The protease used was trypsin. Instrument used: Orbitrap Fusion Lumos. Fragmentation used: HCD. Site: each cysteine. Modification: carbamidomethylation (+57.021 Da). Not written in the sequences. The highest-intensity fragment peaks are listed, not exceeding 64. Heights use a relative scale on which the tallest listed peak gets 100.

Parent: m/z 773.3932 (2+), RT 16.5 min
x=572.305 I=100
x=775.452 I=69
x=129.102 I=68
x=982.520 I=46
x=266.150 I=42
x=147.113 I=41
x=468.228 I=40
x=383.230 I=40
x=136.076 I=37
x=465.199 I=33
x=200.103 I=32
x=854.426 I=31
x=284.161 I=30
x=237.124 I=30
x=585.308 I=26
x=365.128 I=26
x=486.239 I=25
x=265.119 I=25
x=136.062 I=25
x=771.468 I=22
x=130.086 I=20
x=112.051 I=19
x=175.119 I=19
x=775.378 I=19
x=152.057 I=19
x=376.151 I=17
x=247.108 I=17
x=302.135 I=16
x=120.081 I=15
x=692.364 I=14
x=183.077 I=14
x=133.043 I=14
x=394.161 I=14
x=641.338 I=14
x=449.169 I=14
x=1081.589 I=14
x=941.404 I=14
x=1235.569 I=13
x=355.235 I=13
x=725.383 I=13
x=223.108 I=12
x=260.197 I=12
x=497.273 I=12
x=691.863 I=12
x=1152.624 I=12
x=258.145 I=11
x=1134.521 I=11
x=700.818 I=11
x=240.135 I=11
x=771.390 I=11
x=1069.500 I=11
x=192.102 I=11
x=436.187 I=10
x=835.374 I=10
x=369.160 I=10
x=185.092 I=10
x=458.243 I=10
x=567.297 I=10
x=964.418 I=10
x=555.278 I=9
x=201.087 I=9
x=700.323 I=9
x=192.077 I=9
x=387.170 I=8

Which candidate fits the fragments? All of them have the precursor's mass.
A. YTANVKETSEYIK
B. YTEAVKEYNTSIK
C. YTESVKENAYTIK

(B)
The b and y ion matches total 5 for A, 13 for B and 7 for C.

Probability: 99%
Explained peaks: y_1 = 147.113, y_2 = 260.197, y_6 = 725.383, y_7 = 854.426, y_8 = 982.520, y_9 = 1081.589, y_10 = 1152.624, y_11^2+ = 641.338, y_12^2+ = 691.863, b_2 = 265.119, b_3 = 394.161, b_4 = 465.199, b_6 = 692.364, y_1-H2O = 129.102, y_1-NH3 = 130.086, b_2-H2O = 247.108, b_3-H2O = 376.151, a_2 = 237.124, int. TEA = 302.135, Imm-Y = 136.076